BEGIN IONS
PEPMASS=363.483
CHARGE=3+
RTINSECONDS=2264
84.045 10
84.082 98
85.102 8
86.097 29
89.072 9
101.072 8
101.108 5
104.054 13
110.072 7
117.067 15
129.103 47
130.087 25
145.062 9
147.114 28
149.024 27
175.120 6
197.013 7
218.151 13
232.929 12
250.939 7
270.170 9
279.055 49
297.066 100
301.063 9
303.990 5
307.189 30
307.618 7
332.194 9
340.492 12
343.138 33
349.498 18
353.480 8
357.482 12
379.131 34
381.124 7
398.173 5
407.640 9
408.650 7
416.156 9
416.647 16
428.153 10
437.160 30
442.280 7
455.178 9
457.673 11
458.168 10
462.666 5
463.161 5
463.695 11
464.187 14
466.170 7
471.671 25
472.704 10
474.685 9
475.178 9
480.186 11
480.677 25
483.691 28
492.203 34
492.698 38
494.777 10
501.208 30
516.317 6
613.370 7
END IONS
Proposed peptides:
1. SGMGSLADGQK with a calcium ion in place of two protons (+37.947 Da) (unlocalised) [0.25]
2. another sequence or form [0.75]
Observed mass: 1087.427 Da
Labelled peaks:
* 84.082 = Imm-K-NH3
* 129.103 = y1-H2O
* 492.698 = y10-NH3++
* 492.203 = y10-H2O++
* 501.208 = y10++
* 86.097 = Imm-L/I
* 147.114 = y1
* 130.087 = y1-NH3
* 117.067 = a2
* 464.187 = y9-NH3++
* 104.054 = Imm-M
* 357.482 = prec-H2O+++
* 463.695 = y9-H2O++
* 84.045 = Imm-Q-NH3
* 332.194 = y3
* 145.062 = b2
* 101.072 = Imm-Q
* 398.173 = y8-H2O++
* 101.108 = Imm-K

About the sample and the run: Protease used: trypsin. Mass spectrometer used: Q Exactive.